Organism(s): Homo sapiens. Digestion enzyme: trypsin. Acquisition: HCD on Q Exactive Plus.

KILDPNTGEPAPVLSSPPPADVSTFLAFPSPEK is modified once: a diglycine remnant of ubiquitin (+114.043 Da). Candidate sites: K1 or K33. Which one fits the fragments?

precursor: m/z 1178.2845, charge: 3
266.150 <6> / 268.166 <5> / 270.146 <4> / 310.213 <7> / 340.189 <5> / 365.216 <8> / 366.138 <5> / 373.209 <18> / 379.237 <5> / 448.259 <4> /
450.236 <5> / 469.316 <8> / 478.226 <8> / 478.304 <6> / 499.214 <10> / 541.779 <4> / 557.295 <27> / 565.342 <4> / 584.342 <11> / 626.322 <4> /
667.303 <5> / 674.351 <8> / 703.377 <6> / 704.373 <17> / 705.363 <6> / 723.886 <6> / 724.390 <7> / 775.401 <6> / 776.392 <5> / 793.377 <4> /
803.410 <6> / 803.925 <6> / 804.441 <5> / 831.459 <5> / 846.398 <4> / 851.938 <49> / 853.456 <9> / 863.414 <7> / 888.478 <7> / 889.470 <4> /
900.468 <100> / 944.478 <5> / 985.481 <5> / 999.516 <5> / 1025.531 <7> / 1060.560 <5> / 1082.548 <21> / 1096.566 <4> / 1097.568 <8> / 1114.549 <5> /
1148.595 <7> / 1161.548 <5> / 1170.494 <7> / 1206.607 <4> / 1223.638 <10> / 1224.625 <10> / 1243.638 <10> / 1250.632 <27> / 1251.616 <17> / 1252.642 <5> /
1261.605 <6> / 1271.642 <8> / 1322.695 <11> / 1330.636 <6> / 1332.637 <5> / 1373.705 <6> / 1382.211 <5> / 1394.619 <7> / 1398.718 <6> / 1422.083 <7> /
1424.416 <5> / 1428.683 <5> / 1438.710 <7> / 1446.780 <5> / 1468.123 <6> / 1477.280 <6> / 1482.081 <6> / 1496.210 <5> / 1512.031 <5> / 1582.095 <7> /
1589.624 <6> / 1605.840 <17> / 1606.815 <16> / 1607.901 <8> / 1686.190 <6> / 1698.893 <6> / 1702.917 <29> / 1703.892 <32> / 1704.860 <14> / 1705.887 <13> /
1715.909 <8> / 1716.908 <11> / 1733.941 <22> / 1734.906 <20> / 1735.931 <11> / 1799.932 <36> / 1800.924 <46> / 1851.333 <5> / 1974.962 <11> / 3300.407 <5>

The location is K1: K[GG]ILDPNTGEPAPVLSSPPPADVSTFLAFPSPEK. ion(s): y(16)++ at 851.938, y(17)++ at 900.468 and y(17) at 1799.932 | fits: K1 | does not fit: K33.

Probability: 0.99
Interpreted peaks: y(3) = 373.209 | y(5) = 557.295 | y(6) = 704.373 | y(7) = 775.401 | y(8) = 888.478 | y(11) = 1223.638 | y(12) = 1322.695 | y(15) = 1605.840 | y(15)++ = 803.410 | y(16)++ = 851.938 | y(17) = 1799.932 | y(17)++ = 900.468 | b(3) = 469.316 | b(4) = 584.342 | b(9) = 1082.548 | b(9)++ = 541.779 | b(11) = 1250.632 | b(12)++ = 674.351 | b(13) = 1446.780 | b(13)++ = 723.886 | b(16) = 1733.941 | y(5)-H2O++ = 270.146 | y(11)-NH3 = 1206.607 | b(16)-H2O = 1715.909 | b(16)-NH3 = 1716.908 | b(21)-NH3++ = 1097.568 | PAP internal = 266.150 | APV internal = 268.166 | PVL internal = 310.213 | PAPV internal = 365.216 | PAPVL internal = 478.304 | PNTGE internal = 499.214 | b(13)++ iso1 = 724.390 | y(17) iso1 = 1800.924